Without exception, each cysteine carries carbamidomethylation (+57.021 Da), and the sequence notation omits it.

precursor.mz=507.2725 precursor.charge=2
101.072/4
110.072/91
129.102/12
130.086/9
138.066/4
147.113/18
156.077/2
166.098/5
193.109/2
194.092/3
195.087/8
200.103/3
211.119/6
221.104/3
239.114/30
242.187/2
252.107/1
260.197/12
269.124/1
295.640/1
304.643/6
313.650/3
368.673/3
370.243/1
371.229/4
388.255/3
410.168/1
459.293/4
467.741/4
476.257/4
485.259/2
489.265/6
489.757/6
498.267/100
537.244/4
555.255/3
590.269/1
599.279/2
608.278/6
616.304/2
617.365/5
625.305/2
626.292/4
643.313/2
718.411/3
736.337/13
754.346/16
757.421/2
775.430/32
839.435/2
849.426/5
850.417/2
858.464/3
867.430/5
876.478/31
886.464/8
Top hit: HTGTGTAQLK
Reliability: confident
Error: +0.3 ppm
Share of listed intensity explained: 86%
Bonds covered: 8 of 9
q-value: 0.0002
Measured neutral mass: 1012.530 Da
Order not shown by the fragments: G5-T6
Fragment annotation:
101.072/4 imm. Q
110.072/91 imm. H
129.102/12 y1-H2O
130.086/9 y1-NH3
138.066/4 unknown
147.113/18 y1
156.077/2 unknown
166.098/5 unknown
193.109/2 unknown
194.092/3 unknown
195.087/8 unknown
200.103/3 internal-AQ
211.119/6 a2
221.104/3 b2-H2O
239.114/30 b2
242.187/2 y2-H2O
252.107/1 unknown
260.197/12 y2
269.124/1 b6-H2O 2+
295.640/1 unknown
304.643/6 b7-H2O 2+
313.650/3 b7 2+
368.673/3 b8-H2O 2+
370.243/1 y3-H2O
371.229/4 y3-NH3
388.255/3 y3
410.168/1 unknown
459.293/4 y4
467.741/4 unknown
476.257/4 unknown
485.259/2 unknown
489.265/6 unknown
489.757/6 unknown
498.267/100 prec-H2O 2+
537.244/4 b6-H2O
555.255/3 b6
590.269/1 unknown
599.279/2 unknown
608.278/6 b7-H2O
616.304/2 unknown
617.365/5 y6
625.305/2 unknown
626.292/4 b7
643.313/2 unknown
718.411/3 y7
736.337/13 b8-H2O
754.346/16 b8
757.421/2 y8-H2O
775.430/32 y8
839.435/2 a9
849.426/5 b9-H2O
850.417/2 unknown
858.464/3 y9-H2O
867.430/5 b9
876.478/31 y9
886.464/8 unknown

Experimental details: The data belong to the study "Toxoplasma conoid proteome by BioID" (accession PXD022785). This one is from Toxoplasma gondii RH. Sample details: strain: RH Δku80 TATi; material: tachyzoites; treatment: biotin; dose: 150 µM; time: 24 h; medium: ED1 medium in human foreskin fibroblasts; extract: streptavidin pulldown. The digestion used trypsin. The mass spectrometer was Q Exactive.